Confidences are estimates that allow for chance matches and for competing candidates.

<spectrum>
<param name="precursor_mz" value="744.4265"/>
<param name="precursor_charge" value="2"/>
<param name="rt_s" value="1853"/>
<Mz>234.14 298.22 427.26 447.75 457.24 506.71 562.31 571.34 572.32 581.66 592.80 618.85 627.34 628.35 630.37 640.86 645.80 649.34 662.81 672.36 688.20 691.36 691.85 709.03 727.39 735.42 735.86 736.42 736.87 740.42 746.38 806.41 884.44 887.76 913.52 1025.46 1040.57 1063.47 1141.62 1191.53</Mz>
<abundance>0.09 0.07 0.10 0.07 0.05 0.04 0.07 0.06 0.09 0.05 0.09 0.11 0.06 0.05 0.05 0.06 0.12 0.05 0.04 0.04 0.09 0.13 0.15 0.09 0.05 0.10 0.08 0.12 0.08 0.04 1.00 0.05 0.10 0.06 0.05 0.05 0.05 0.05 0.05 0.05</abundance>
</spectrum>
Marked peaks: y2 +SK at 234.14 | y11^2+ at 630.37 | b5 at 627.34 | b6 +I at 740.42 | b9 +TAQ at 1040.57 | b10 +T at 1141.62 | b8-18^2+ at 447.75 | b10-18^2+ at 562.31 | b11-18^2+ at 618.85 | precursor-18^2+ at 735.42
Peptide candidates:
- VERLEITAQTISK (almost certain)
Modified residues: none
Theoretical neutral mass: 1486.8355 Da
Mass error: +2.0 ppm
Explained intensity: 18%
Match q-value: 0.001
Protein match: Olfactomedin 4 (OLFM4, F1MVJ8)
Protein positions: 132-144
Protein's organism: Bos taurus

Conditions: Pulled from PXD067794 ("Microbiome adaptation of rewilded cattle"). Source species: Bos taurus. The study examines the gut microbiome of a herd of rewilded cattle foraging on forest plants, grasses and seaweeds, using metagenomics, metaproteomics and plant DNA sequencing. Faecal samples from one collection period were analysed by metaproteomics to see which forages are digested and how microbial functions look. Experimental condition: material: feces; setting: rewilded free-ranging herd, forest and coastal foraging; extract: microbial cell protein, in-gel tryptic digest. Enzyme: trypsin. The measurements were made on timsTOF Pro.